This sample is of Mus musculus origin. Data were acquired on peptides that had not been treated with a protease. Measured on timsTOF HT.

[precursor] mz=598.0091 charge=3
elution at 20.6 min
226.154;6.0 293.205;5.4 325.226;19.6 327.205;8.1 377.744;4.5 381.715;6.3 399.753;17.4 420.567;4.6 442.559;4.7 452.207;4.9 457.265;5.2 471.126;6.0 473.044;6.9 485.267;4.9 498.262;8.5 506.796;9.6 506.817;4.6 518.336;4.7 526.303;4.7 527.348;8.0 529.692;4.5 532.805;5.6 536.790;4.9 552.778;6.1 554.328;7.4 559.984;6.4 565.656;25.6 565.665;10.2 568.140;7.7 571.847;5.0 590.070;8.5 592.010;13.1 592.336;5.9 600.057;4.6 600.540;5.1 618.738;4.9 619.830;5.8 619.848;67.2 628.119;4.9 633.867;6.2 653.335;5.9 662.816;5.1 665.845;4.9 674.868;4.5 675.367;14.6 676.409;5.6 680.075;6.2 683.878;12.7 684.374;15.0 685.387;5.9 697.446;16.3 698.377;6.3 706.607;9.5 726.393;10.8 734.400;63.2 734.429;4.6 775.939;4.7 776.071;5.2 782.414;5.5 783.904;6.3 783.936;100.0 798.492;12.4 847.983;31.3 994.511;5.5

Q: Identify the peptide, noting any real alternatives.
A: PKVTQPEVDTPLGRVR (99%)

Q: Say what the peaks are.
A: 226.154 = b2; 325.226 = b3; 381.715 = b7-18^2+; 399.753 = y7^2+; 457.265 = y8^2+; 506.796 = y9^2+; 554.328 = b5; 565.656 = y15^3+; 592.010 = prec-18^3+; 592.336 = prec-17^3+; 619.848 = y11^2+; 674.868 = y12-18^2+; 675.367 = y12-17^2+; 683.878 = y12^2+; 684.374 = y12^2+ isotope; 697.446 = y6; 734.400 = y13^2+; 783.936 = y14^2+; 798.492 = y7; 847.983 = y15^2+; 994.511 = b9